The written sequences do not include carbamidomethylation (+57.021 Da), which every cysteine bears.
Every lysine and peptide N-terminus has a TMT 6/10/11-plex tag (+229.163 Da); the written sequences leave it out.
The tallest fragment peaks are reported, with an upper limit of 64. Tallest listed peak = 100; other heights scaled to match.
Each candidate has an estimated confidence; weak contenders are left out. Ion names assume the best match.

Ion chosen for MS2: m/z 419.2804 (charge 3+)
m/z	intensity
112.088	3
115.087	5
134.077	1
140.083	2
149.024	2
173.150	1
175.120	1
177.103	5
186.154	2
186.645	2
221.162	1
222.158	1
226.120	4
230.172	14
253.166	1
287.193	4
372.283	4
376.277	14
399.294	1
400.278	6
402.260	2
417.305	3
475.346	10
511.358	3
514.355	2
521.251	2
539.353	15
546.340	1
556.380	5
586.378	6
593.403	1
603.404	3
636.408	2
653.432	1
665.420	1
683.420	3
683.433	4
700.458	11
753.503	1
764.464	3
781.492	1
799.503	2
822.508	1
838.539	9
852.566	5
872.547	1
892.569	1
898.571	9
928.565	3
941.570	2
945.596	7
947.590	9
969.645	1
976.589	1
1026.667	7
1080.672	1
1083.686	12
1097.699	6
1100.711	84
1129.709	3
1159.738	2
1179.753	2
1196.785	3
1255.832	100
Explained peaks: y_1 376.277; y_2 475.346; y_3 603.404; y_4 700.458; y_6 969.645; b_1 287.193; b_2 400.278; b_3 556.380; b_4 653.432; b_5 781.492; y_3-NH3 586.378; y_4-NH3 683.433; b_3-NH3 539.353; b_4-NH3 636.408; b_5-NH3 764.464; a_2 372.283; precursor 1255.832; immonium R-NH3 112.088; whole tag 230.172
Best hit: GIRPQVK
Estimated probability: 99%
PTMs: only the fixed ones
Precursor error: +1.3 ppm
Matched intensity: 49%
Backbone bonds with an ion: 6 of 6
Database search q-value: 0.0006
Protein: DNA-directed RNA polymerase subunit beta' (rpoC, Q0K607)
Organism: Cupriavidus necator
Order not shown by the fragments: none

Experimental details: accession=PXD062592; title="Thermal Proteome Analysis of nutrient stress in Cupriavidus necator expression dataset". Sample source (organism): Cupriavidus necator H16. For digestion, trypsin was used. The mass spectrometer was Q Exactive. Note that fragments of known charge are reported as if singly charged.